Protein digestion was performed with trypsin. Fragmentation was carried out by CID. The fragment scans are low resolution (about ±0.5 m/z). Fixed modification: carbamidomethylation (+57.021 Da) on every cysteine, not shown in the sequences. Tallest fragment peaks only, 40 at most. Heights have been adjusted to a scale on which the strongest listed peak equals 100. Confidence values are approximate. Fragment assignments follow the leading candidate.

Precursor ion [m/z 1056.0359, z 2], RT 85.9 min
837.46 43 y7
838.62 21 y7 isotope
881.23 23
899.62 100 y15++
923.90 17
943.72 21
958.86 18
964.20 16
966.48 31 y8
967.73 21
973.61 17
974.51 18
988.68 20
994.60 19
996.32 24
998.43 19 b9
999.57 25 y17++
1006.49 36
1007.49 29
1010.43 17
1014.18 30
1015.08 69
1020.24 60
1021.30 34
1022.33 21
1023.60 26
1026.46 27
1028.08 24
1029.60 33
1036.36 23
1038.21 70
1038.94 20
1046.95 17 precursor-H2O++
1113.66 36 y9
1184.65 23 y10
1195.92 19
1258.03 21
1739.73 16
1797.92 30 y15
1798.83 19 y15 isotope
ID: (ac)-ASLPEEEEAFEHTLLVVR
Est. probability: 90%
Modifications: acetylation on the N-terminus | Formula: C94H147N23O32 | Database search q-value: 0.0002 | Neutral mass: 2110.057 Da | Stretches of unproven order: S2-L3, P4-E8, H12-R18